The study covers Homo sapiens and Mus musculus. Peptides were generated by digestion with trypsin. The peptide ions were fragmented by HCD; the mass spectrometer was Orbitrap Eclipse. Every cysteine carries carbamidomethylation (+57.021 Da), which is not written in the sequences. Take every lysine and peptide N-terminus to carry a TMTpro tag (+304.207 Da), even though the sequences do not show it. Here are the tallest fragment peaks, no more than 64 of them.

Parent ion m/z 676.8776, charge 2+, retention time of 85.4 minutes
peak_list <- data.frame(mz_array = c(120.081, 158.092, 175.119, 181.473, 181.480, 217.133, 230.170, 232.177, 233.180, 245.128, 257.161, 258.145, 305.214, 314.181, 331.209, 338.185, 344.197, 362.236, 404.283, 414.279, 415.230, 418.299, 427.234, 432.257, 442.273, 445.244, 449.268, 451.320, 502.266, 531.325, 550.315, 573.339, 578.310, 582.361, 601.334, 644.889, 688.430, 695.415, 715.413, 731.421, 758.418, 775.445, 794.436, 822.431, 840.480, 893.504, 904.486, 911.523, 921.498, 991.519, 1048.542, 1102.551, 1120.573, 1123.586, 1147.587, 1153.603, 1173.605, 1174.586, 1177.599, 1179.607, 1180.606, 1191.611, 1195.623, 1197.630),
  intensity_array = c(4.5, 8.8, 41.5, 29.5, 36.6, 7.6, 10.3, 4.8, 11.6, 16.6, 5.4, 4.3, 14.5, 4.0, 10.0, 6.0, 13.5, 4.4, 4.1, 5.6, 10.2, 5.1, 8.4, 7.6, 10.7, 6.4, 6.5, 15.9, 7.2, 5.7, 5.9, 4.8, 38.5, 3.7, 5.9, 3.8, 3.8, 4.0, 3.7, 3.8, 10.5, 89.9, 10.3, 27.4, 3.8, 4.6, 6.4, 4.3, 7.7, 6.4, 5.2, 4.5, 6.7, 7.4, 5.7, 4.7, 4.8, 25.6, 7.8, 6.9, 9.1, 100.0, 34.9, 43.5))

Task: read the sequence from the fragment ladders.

The precursor sits at m/z 676.8776 with charge 2+, so the neutral mass is 1351.741 Da.

y ladder from the C-terminus, baseline water + proton = 19.018:
y1 175.119: +156.101 = R
y(n) 331.209: +156.090 = maybe R, or G + V; order not shown
y(n) 432.257: +101.048 = T
y(n) 531.325: +99.068 = V
y(n) 775.445: +244.120 = maybe F + P, or L/I + M; order not shown
y(n) 904.486: +129.041 = E
y(n) 991.519: +87.033 = S
Delta mass, final y ion to intact peptide (MH+): 361.23 = G with the terminal +304.21

b series, read from the N-terminus, beginning at a proton (1.007):
b1 362.236: +361.229 = G with the terminal +304.21
b2 449.268: +87.032 = S
b3 578.310: +129.042 = E
b5 822.431: +244.121 = maybe F + P, or L/I + M; order not shown
b6 921.498: +99.067 = V

These steps get as far as GSE[gap 244.121]VT[gap 156.090]R, leaving the gaps open.

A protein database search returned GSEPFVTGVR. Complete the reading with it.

244.121: PF, 244.121 by calculation
156.090: GV, 156.090 by calculation
The peptide's calculated mass is 1351.742 Da.

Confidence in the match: 0.99
Fragment matches:
ion	m/z
imm F	120.081
y1-NH3	158.092
y1	175.119
y2-NH3	257.161
internal VTG	258.145
whole tag	305.214
y3-NH3	314.181
y3	331.209
internal PFV	344.197
b1	362.236
y4-NH3	415.230
y4	432.257
internal PFVT	445.244
b2	449.268
internal PFVTG	502.266
y5	531.325
a3	550.315
b3	578.310
internal PFVTGV	601.334
y7-NH3	758.418
y7	775.445
a5	794.436
b5	822.431
a6	893.504
y8	904.486
b6	921.498
y9	991.519